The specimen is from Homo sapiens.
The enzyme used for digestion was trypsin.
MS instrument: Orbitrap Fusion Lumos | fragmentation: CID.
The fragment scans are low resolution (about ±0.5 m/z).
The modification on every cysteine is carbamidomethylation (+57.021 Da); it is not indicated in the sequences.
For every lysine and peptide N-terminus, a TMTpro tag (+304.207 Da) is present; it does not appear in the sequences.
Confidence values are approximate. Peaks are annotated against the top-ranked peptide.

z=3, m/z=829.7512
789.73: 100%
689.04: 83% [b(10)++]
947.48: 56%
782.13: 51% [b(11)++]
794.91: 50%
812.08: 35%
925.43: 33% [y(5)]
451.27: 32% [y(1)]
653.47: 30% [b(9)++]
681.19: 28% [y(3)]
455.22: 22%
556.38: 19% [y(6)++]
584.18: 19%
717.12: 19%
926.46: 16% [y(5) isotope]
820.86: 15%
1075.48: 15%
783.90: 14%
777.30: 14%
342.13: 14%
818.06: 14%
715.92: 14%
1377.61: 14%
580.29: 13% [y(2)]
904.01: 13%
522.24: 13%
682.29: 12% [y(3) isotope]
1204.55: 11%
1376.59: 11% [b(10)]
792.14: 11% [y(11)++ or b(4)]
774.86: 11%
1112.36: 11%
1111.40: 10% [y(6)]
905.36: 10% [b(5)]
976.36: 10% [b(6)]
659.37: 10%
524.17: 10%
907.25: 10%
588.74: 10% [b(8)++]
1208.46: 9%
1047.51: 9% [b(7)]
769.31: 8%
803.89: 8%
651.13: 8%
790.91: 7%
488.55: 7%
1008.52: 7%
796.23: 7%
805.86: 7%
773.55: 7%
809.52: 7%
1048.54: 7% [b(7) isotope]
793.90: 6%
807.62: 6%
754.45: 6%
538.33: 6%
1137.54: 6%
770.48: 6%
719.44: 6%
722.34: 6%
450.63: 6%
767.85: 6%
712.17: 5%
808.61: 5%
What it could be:
1) TEEQIAAEEAWN[+0.9840]ETEK [95%]
Modifications: deamidation on N12; Theoretical neutral mass: 2486.2310 Da; Backbone bonds with an ion: 10 of 15; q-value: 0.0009; Protein's organism: Homo sapiens; Order not shown by the fragments: T1-I5, N12-E13